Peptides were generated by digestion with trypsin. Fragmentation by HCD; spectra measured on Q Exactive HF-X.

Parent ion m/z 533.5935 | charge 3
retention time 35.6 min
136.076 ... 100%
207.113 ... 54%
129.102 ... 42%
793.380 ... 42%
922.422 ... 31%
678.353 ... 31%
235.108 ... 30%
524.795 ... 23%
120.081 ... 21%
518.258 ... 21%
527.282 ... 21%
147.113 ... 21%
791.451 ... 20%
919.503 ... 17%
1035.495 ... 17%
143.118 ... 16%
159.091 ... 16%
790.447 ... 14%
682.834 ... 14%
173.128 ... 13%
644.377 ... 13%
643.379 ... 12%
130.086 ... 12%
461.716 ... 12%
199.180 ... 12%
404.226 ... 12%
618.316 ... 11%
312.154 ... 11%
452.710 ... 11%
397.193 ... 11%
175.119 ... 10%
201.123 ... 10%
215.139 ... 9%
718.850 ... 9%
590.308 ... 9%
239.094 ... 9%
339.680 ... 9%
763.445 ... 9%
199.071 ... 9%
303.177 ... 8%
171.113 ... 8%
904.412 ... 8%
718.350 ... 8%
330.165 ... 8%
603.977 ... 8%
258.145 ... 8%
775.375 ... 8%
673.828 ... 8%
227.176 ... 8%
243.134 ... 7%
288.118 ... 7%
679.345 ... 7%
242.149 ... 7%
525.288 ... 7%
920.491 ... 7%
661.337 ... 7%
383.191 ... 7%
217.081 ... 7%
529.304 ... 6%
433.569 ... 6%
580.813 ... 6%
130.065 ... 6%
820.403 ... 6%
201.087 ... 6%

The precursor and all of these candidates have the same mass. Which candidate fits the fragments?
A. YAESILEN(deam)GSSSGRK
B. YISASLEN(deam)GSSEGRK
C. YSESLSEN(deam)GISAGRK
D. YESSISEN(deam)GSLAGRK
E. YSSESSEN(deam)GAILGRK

YAESILEN(deam)GSSSGRK (A). The matched b and y ions number 13 for A, 2 for B, 2 for C, 2 for D and 2 for E.

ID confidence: 99%
Fragment annotation: 129.102: y1-H2O | 130.086: y1-NH3 | 136.076: immonium Y | 147.113: y1 | 173.128: int SI-CO | 199.071: int ES-H2O | 199.180: int IL-CO | 201.087: int AE | 201.123: int SI | 207.113: a2 | 215.139: int LE-CO | 217.081: int ES | 227.176: int IL | 235.108: b2 | 243.134: int LE | 288.118: int AES | 312.154: int ESI-H2O | 330.165: int ESI | 339.680: y7 2+ | 397.193: y8 2+ | 452.710: y9-H2O 2+ | 461.716: y9 2+ | 518.258: y10 2+ | 618.316: y12 2+ | 673.828: y13-H2O 2+ | 678.353: y7 | 682.834: y13 2+ | 718.350: y14 2+ | 718.850: y14 2+ isotope | 775.375: y8-H2O | 793.380: y8 | 904.412: y9-H2O | 922.422: y9 | 1035.495: y10